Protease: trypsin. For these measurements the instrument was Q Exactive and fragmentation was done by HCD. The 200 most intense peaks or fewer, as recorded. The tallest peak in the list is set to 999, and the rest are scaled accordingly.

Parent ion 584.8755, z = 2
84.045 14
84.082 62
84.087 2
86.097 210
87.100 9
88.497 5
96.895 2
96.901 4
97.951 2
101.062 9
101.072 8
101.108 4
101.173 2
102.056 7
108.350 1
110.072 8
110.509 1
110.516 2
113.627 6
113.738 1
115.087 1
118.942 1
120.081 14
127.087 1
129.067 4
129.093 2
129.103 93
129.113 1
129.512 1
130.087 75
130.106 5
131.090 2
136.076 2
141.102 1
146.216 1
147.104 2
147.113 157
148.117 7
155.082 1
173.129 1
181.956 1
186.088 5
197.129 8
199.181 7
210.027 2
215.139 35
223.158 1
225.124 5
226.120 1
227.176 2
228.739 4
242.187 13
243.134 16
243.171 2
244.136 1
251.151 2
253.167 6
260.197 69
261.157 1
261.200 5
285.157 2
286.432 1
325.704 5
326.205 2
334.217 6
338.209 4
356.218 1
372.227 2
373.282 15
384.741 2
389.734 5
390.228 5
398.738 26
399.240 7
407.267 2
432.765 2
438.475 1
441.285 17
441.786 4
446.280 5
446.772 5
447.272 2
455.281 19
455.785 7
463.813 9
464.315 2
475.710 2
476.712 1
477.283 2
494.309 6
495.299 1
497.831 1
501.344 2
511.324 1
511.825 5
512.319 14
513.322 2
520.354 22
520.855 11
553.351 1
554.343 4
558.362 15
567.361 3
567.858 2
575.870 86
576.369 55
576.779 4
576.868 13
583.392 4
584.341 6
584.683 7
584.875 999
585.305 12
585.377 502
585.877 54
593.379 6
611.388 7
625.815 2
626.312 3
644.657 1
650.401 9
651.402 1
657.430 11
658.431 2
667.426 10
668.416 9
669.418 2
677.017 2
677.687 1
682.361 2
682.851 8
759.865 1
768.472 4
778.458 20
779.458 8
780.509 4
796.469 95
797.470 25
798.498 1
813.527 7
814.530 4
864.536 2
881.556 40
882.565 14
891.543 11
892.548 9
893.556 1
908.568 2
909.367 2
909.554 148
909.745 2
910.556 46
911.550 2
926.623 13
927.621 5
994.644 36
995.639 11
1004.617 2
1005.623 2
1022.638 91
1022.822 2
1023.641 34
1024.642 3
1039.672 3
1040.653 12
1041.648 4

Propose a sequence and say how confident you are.
ELLRVGQLLK (confidence 0.99)

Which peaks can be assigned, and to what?
- 147.11: y1
- 260.20: y2
- 373.28: y3
- 501.34: y4
- 558.36: y5
- 657.43: y6
- 813.53: y7
- 407.27: y7^2+
- 926.62: y8
- 463.81: y8^2+
- 520.35: y9^2+
- 243.13: b2
- 356.22: b3
- 512.32: b4
- 611.39: b5
- 668.42: b6
- 796.47: b7
- 398.74: b7^2+
- 909.55: b8
- 455.28: b8^2+
- 1022.64: b9
- 511.83: b9^2+
- 129.10: y1-H2O
- 130.09: y1-NH3
- 242.19: y2-H2O
- 243.17: y2-NH3
- 225.12: b2-H2O
- 338.21: b3-H2O
- 494.31: b4-H2O
- 495.30: b4-NH3
- 593.38: b5-H2O
- 650.40: b6-H2O
- 325.70: b6-H2O^2+
- 778.46: b7-H2O
- 389.73: b7-H2O^2+
- 390.23: b7-NH3^2+
- 891.54: b8-H2O
- 446.28: b8-H2O^2+
- 446.77: b8-NH3^2+
- 1004.62: b9-H2O
- 102.06: a1
- 215.14: a2
- 583.39: a5
- 768.47: a7
- 881.56: a8
- 994.64: a9
- 575.87: precursor-H2O^2+
- 584.88: precursor^2+
- 186.09: GQ internal
- 199.18: LL-CO internal
- 227.18: LL internal
- 285.16: VGQ internal
- 84.05: immonium E-H2O
- 84.08: immonium K-NH3
- 86.10: immonium L/I
- 101.07: immonium Q
- 101.11: immonium K
- 129.11: immonium R
- 87.10: immonium L/I M+1
- 131.09: y1-NH3 M+1
- 148.12: y1 M+1
- 244.14: b2 M+1
- 261.20: y2 M+1
- 326.21: b6-H2O^2+ M+1
- 399.24: b7^2+ M+1
- 447.27: b8-NH3^2+ M+1
- 455.79: b8^2+ M+1
- 464.32: y8^2+ M+1
- 513.32: b4 M+1
- 520.86: y9^2+ M+1
- 576.37: precursor-H2O^2+ M+1
- 576.87: precursor-H2O^2+ M+2
- 585.38: precursor^2+ M+1
- 585.88: precursor^2+ M+2
- 651.40: b6-H2O M+1
- 658.43: y6 M+1
- 669.42: b6 M+1
- 779.46: b7-H2O M+1
- 797.47: b7 M+1
- 814.53: y7 M+1
- 882.57: a8 M+1
- 892.55: b8-H2O M+1
- 893.56: b8-H2O M+2
- 910.56: b8 M+1
- 927.62: y8 M+1
- 995.64: a9 M+1
- 1005.62: b9-H2O M+1
- 1023.64: b9 M+1
- 1024.64: b9 M+2

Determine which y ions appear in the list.
y1, y2, y3, y4, y5, y6, y7, y8 and y9.

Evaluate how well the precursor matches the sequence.
We calculate m/z 584.8742, so the error is +2.1 ppm.